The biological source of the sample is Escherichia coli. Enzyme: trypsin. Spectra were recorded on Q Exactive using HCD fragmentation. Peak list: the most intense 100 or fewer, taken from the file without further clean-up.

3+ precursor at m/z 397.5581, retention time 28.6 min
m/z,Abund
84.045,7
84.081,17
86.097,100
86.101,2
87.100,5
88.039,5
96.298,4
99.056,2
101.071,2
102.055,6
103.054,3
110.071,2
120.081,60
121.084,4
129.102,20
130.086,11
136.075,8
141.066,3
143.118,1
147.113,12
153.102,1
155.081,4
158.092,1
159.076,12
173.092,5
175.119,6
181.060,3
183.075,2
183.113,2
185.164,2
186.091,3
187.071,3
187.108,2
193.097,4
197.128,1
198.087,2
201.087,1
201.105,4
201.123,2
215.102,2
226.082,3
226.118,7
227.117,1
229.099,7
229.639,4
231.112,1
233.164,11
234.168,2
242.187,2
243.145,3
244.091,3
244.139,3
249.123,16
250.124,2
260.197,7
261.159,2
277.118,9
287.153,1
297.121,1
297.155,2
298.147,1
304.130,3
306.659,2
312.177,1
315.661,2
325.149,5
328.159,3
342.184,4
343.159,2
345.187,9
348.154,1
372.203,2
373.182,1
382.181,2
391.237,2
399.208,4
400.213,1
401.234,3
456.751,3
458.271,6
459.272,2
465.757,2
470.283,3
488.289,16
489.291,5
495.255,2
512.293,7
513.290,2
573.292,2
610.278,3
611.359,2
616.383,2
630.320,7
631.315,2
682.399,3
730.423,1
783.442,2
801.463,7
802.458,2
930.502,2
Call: IFEANKPMLK - 99%
PTMs: none
Chemical formula: C55H91N13O14S
Theoretical neutral mass: 1189.6529 Da
Precursor error: -0.4 ppm
Share of listed intensity explained: 65%
Bond coverage: 8 of 9
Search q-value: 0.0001
From protein: Potassium binding protein Kbp (kbp, P0ADE6)
Residues: 124-133
Taxon: Escherichia coli
Order taken from the database: I1-F2
Peaks accounted for:
147.113  y1
260.197  y2
391.237  y3
488.289  y4
616.383  y5
730.423  y6
801.463  y7
401.234  y7^2
930.502  y8
465.757  y8^2
261.159  b2
129.102  y1-H2O
130.086  y1-NH3
242.187  y2-H2O
456.751  y8-H2O^2
243.145  b2-H2O
233.164  a2
173.092  int EA-CO
183.075  int EA-H2O
201.087  int EA
201.105  int PM-CO
229.099  int PM
249.123  int FE-CO
277.118  int FE
342.184  int PML
348.154  int FEA
84.045  imm. E-H2O
84.081  imm. K-NH3
86.097  imm. L/I
102.055  imm. E
120.081  imm. F
87.100  imm. L/I iso1
121.084  imm. F iso1
234.168  a2 iso1
250.124  int FE-CO iso1
489.291  y4 iso1